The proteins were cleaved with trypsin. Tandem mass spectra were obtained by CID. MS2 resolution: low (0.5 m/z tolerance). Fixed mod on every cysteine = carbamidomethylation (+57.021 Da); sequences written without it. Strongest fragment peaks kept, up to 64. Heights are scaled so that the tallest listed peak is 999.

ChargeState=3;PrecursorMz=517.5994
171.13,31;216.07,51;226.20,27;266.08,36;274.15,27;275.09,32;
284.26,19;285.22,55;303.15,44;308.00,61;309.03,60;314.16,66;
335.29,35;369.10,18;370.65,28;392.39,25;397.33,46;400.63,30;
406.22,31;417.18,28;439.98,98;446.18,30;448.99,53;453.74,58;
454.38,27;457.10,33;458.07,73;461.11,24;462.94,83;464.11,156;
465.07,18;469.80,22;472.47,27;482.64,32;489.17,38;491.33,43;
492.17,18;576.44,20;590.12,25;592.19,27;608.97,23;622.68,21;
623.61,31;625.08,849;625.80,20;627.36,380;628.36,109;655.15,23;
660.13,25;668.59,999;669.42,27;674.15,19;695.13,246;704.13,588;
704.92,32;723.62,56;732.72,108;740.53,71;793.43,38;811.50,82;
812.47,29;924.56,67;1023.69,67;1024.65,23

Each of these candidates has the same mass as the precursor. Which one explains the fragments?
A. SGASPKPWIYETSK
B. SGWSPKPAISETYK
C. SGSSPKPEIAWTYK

It's A: SGASPKPWIYETSK. The number of matched b and y ions is 20 for A, 11 for B and 4 for C.

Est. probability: 0.99
Peak identities: 285.22: b4-H2O; 303.15: b4; 335.29: y3; 406.22: b8^2; 462.94: b9^2; 464.11: y7^2 or y4; 608.97: b11^2; 625.08: y10^2; 627.36: y5; 628.36: y5 M+1; 668.59: y11^2; 695.13: y12-H2O^2; 704.13: y12^2; 732.72: y13^2; 740.53: y6; 811.50: b8; 812.47: b8 M+1; 924.56: b9; 1023.69: y8; 1024.65: y8 M+1